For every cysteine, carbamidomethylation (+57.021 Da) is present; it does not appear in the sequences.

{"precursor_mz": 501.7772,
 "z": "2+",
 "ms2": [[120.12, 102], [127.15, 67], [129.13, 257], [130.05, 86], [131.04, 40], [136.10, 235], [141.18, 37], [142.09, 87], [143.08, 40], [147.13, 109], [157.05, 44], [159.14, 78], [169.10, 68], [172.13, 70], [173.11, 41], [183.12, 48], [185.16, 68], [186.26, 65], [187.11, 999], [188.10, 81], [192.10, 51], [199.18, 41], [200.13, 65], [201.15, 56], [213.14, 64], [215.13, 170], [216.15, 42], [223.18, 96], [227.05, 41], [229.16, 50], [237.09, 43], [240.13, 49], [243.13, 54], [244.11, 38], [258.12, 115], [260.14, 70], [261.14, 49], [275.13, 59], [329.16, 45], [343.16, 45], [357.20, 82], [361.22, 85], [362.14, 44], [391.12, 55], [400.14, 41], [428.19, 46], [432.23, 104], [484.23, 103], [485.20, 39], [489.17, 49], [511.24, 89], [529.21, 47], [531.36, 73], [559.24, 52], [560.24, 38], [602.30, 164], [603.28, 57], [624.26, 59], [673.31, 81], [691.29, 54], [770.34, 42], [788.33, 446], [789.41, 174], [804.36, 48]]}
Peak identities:
y1	147.13
y2	260.14
y3	361.22
y4	432.23
y5	531.36
y6	602.30
y7	673.31
y8	788.33
b2	215.13
y1-H2O	129.13
y2-NH3	243.13
y3-H2O	343.16
y8-H2O	770.34
b7-H2O	624.26
a2	187.11
y6 13C	603.28
y8 13C	789.41
Peptide: DVN(deam)AAVATIK, 0.99
Modifications: deamidation on N3; Molecular formula: C43H75N11O16; Error: +0.5 ppm; Bond coverage: 8 of 9; Precursor neutral mass: 1001.540 Da

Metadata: The biological material was derived from Plasmodium berghei anka. The sample: strain: ANKA. Fragments were measured at unit resolution, so match them within 0.5 m/z.